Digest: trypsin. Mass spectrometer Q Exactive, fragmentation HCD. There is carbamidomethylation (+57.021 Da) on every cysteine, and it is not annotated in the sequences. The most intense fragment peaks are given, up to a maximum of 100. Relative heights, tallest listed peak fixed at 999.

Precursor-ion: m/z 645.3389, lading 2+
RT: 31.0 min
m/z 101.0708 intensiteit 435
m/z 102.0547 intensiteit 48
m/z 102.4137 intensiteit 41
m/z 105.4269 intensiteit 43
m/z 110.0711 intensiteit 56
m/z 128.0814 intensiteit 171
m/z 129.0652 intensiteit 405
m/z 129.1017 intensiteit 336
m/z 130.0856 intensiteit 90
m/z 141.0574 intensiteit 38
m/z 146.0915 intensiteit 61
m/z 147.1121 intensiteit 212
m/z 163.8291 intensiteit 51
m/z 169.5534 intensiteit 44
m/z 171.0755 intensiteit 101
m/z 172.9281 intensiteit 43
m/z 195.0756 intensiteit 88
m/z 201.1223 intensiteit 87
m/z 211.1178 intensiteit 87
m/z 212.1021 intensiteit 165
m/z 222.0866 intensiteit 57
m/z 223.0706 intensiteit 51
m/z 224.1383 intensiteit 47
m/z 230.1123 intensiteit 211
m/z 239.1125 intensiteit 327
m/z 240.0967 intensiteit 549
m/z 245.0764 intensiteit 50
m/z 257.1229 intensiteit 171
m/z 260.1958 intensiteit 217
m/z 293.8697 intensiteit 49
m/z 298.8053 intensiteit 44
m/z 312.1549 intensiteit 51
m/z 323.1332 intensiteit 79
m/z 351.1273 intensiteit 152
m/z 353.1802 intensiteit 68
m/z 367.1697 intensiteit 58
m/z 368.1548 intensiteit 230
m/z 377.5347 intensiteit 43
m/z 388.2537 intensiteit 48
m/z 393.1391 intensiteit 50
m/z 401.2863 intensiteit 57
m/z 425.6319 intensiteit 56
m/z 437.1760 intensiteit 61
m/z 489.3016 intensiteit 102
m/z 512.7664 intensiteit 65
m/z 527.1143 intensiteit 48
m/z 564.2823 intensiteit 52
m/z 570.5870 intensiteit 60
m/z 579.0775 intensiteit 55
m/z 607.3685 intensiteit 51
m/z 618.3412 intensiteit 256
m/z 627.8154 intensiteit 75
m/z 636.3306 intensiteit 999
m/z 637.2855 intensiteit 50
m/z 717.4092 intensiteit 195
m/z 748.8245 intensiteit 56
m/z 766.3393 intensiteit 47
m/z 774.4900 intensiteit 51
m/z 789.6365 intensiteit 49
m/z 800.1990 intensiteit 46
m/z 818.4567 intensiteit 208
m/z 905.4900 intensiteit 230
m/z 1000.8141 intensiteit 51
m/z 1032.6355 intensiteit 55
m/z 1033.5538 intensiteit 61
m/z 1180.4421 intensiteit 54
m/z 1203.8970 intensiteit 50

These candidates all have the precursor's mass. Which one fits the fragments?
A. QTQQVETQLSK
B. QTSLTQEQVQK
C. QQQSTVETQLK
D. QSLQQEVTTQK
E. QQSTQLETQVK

C, which is QQQSTVETQLK. How many b and y ions match? 2 for A, 2 for B, 10 for C, 1 for D and 4 for E.

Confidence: 99%
Fragment annotation:
147.1121: y1
260.1958: y2
388.2537: y3
489.3016: y4
618.3412: y5
717.4092: y6
818.4567: y7
905.4900: y8
1033.5538: y9
257.1229: b2
129.1017: y1-H2O
130.0856: y1-NH3
239.1125: b2-H2O
240.0967: b2-NH3
367.1697: b3-H2O
368.1548: b3-NH3
101.0708: a1
636.3306: prec-H2O++
201.1223: internal-TV
212.1021: internal-TQ-H2O
230.1123: internal-TQ
102.0547: imm E